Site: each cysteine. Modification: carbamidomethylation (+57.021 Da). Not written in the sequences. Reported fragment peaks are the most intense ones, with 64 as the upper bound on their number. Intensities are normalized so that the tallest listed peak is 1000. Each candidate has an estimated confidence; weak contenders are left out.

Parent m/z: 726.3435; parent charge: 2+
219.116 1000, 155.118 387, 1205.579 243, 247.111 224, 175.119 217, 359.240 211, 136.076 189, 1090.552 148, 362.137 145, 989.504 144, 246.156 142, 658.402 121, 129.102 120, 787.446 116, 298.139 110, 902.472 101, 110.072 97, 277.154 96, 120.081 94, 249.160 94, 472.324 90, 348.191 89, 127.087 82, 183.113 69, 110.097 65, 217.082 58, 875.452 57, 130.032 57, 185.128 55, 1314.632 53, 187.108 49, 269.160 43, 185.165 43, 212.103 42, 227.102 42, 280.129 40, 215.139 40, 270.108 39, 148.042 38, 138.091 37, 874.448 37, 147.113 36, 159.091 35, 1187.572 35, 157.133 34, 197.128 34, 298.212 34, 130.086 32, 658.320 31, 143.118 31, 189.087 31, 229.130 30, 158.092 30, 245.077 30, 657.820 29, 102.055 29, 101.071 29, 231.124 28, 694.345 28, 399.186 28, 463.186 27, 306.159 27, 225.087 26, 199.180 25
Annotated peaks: Imm-E at 102.055 | int(LA-CO) at 157.133 | y1-NH3 at 158.092 | Imm-W at 159.091 | y1 at 175.119 | b2-CH4SO at 183.113 | int(LA) at 185.128 | int(TS) at 189.087 | int(DT) at 217.082 | a2 at 219.116 | y2-NH3 at 229.130 | int(DE) at 245.077 | y2 at 246.156 | b2 at 247.111 | b3-CH4SO at 298.139 | int(ILA) at 298.212 | y3 at 359.240 | b3 at 362.137 | b4-CH4SO at 399.186 | b4 at 463.186 | y4 at 472.324 | y5 at 658.402 | prec-CH4SO^2+ at 694.345 | y6 at 787.446 | y7 at 902.472 | y8 at 989.504 | y9 at 1090.552 | y10-H2O at 1187.572 | y10 at 1205.579
Interpretation: M[Oxidation]VDTSDEWILAR
Confidence: secure
Modifications: oxidation on M1 | Elemental formula: C62H98N16O22S | Matched intensity: 61% | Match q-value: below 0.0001 | Protein's organism: Aliivibrio salmonicida | Order not fixed by the main ion series: M1-V2

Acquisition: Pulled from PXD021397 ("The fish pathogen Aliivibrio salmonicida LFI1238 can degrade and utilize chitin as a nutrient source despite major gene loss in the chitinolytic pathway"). Source species: Aliivibrio salmonicida LFI1238. Recorded for this sample: strain: LFI1238; medium: minimal medium with 1% beta-chitin as sole carbon source; time: mid-exponential phase. Digest: trypsin. Instrument used: Q Exactive. Fragmentation used: HCD.